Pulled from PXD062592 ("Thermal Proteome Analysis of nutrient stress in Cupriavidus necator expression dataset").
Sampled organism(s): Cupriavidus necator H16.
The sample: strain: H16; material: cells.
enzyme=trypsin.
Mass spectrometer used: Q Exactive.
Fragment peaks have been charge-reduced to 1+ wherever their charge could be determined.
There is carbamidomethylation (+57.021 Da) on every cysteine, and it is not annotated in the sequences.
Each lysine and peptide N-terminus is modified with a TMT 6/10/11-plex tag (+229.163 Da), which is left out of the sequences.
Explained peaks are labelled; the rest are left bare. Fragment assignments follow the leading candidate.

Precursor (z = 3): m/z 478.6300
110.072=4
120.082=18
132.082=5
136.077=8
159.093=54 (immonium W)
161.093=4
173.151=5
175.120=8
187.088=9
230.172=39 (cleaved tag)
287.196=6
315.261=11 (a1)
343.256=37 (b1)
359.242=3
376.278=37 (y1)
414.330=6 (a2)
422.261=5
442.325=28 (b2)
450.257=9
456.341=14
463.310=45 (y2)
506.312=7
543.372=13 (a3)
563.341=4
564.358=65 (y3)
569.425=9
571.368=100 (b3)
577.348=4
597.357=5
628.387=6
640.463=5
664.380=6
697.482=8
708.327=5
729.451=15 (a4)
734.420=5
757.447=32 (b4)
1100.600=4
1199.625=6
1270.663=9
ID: LVEWITSK
Chance of being right: 99%
Chemical formula: C62[13C]8H114N12[15N]2O17
Theoretical neutral mass: 1432.8695 Da
Matched intensity: 73%
Bonds covered: 7 of 7
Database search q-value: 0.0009
Observed mass: 1432.868 Da